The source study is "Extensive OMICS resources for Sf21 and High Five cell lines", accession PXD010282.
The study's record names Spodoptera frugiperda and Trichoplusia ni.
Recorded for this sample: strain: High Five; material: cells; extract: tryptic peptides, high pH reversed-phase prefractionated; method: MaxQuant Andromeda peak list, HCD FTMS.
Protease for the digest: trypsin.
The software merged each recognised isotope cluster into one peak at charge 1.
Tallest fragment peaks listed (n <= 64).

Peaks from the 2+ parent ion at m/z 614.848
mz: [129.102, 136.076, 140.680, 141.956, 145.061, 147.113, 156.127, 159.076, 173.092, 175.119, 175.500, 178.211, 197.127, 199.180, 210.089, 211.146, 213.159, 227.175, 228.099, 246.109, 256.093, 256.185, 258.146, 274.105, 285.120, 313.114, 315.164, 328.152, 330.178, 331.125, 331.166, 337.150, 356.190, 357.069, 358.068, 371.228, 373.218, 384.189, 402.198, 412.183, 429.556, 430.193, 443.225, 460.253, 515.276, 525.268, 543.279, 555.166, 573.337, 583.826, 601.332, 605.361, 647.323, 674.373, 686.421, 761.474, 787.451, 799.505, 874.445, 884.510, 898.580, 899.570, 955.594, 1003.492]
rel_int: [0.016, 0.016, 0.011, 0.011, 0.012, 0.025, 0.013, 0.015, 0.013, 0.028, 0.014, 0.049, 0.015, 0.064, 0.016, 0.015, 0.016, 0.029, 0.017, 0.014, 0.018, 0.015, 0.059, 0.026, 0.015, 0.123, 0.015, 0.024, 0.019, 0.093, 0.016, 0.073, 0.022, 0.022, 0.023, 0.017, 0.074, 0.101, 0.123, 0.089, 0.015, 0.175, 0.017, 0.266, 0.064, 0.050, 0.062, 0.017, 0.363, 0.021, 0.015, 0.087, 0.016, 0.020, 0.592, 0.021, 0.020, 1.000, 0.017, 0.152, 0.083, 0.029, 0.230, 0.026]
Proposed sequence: N(+0.98)GTGVIILSPTR
How sure: 99%
Mods: deamidation on N1; Molecular formula: C53H93N15O18; Theoretical neutral mass: 1227.6823 Da; Cleavages seen: 8 of 11; Precursor neutral mass: 1227.681 Da; Order not shown by the fragments: N1-T3, P10-T11
What each peak is:
  145.061 a2
  159.076 GT internal
  175.119 y1
  199.180 II-CO internal
  213.159 VI internal
  227.175 II internal
  246.109 a3
  256.093 b3-H2O
  258.146 TGV internal
  274.105 b3
  313.114 b4-H2O
  331.125 b4
  356.190 y3-NH3
  371.228 TGVI internal
  373.218 y3
  402.198 a5
  412.183 b5-H2O
  430.193 b5
  443.225 y4-NH3
  460.253 y4
  525.268 b6-H2O
  543.279 b6
  573.337 y5
  686.421 y6
  799.505 y7
  898.580 y8
  955.594 y9